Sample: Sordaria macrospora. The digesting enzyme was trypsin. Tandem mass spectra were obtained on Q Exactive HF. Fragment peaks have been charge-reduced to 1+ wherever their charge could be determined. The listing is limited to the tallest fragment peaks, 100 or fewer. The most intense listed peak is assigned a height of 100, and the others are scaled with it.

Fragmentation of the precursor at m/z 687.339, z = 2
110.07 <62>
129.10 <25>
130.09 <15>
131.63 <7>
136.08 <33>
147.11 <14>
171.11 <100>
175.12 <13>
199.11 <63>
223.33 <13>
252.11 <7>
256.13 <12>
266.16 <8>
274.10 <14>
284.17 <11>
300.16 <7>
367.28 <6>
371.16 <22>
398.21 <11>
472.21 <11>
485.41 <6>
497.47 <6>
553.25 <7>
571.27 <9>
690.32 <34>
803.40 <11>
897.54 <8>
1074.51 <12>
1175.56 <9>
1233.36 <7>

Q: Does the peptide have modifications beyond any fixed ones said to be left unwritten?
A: No, there is none to report.

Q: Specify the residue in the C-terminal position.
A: Lysine, written K.

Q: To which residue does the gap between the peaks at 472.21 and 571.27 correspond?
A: Subtraction gives 99.06, which matches the residue mass of valine (V) (99.07).

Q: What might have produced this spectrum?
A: TPTGDVIYENHK
Conf.: very high

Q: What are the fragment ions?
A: imm. H = 110.07, y1-18 = 129.10, y1-17 = 130.09, imm. Y = 136.08, y1 = 147.11, a2 = 171.11, b2 = 199.11, internal-NH = 252.11, internal-PTG = 256.13, y2-18 = 266.16, internal-TGD = 274.10, y2 = 284.17, b3 = 300.16, internal-PTGD = 371.16, y3 = 398.21, b5 = 472.21, b6-18 = 553.25, b6 = 571.27, y5 = 690.32, y6 = 803.40, y9 = 1074.51, y10 = 1175.56